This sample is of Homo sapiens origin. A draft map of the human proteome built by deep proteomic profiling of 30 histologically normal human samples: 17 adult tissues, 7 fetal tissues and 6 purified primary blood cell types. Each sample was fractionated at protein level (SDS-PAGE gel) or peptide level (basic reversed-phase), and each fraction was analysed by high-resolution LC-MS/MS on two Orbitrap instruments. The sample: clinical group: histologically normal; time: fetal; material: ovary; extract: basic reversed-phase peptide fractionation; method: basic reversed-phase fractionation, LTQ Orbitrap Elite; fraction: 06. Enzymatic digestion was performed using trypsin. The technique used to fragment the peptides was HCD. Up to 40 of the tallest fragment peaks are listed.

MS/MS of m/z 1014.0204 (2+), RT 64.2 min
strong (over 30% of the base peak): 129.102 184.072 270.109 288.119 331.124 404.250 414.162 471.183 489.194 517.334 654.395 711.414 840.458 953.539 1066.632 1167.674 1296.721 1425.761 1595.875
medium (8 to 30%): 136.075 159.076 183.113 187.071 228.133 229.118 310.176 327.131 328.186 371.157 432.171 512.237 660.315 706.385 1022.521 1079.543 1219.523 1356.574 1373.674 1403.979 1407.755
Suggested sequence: (+43.01)-TGETGIEETILEGHLGVTK (confidence 99%)
Bond coverage: 13 of 18
Protein: Ubiquitin carboxyl-terminal hydrolase 9X (USP9X, Q93008)
Position in protein: 1417-1435
Observed mass: 2026.026 Da
Stretches of unproven order: T1-E3, G16-K19
Peak annotations:
129.102 y1-H2O
159.076 int(TG)
184.072 b2-H2O
187.071 int(GE)
270.109 int(GET-H2O)
288.119 int(GET)
331.124 b3
404.250 y4
414.162 b4-H2O
432.171 b4
471.183 b5-H2O
489.194 b5
517.334 y5
654.395 y6
711.414 y7
840.458 y8
953.539 y9
1066.632 y10
1167.674 y11
1296.721 y12
1407.755 y13-H2O
1425.761 y13
1595.875 y15